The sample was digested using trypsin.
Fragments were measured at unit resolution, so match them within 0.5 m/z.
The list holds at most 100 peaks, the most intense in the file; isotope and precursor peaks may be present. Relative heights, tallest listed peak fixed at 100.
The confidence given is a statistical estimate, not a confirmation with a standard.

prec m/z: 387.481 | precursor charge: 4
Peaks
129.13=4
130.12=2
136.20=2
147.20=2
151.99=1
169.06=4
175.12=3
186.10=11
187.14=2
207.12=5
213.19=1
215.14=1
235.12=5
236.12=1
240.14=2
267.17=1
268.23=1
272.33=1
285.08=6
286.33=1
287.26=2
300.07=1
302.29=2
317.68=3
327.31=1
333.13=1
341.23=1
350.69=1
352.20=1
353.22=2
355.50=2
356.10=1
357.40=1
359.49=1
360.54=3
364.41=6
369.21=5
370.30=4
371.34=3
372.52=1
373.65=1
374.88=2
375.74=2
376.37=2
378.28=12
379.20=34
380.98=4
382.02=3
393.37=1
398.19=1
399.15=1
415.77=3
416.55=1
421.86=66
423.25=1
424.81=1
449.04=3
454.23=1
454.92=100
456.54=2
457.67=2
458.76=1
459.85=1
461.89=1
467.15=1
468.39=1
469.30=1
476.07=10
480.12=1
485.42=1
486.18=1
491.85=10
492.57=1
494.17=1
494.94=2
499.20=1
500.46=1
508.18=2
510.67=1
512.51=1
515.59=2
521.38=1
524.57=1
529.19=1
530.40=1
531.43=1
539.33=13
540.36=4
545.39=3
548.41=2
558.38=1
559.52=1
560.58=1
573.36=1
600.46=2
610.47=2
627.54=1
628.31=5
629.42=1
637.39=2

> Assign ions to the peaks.
147.20 y1, 476.07 y9^2+, 421.86 y12^3+, 454.92 y13^3+, 186.10 b2, 285.08 b3, 376.37 b8^2+, 129.13 y1-H2O, 353.22 y3-H2O, 169.06 b2-NH3, 378.28 y11-H2O^3+ or y11-NH3^3+

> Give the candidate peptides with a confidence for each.
  GQVLAKPGSIKPHSK: 0.98

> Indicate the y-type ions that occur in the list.
y1, y9, y12 and y13.

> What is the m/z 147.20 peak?
Assignment for m/z 147.20: y1, i.e. the last residue (K), charge 1+.

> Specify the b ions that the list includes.
b2, b3 and b8.

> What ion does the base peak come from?
Ion: y13^3+. m/z: 454.92. Corresponds to the last 13 residues (VLAKPGSIKPHSK), charge 3+.